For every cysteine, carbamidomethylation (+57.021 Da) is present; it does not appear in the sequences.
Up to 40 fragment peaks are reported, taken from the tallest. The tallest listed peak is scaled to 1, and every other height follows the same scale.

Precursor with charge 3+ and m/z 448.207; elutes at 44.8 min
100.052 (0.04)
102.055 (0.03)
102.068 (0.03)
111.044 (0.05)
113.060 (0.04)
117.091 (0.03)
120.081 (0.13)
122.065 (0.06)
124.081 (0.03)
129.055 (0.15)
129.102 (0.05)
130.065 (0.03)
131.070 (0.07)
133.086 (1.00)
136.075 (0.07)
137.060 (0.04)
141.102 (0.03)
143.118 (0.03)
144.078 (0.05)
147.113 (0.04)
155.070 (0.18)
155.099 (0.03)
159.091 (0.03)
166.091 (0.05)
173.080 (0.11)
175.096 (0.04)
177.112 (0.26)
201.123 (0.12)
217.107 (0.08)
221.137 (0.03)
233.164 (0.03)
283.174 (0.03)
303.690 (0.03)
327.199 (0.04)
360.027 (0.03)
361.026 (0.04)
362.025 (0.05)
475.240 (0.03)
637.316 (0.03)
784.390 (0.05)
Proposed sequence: DITDEFFHYR
Est. probability: 60%
Competing matches: n/a
Measured neutral mass: 1341.599 Da
Interpreted peaks: immonium E at 102.055, immonium F at 120.081, immonium Y at 136.075, a(2)+ at 201.123, y(3)+ at 475.240

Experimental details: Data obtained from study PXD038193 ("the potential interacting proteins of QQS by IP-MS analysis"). The sample analysed here came from Arabidopsis thaliana. Conditions of this sample: material: anthers; time: flower stage 12-15; genotype: wild type; extract: anti-FLAG immunoprecipitation. Cleavage enzyme: trypsin. The fragmentation method was HCD, and the measurements were made on LTQ.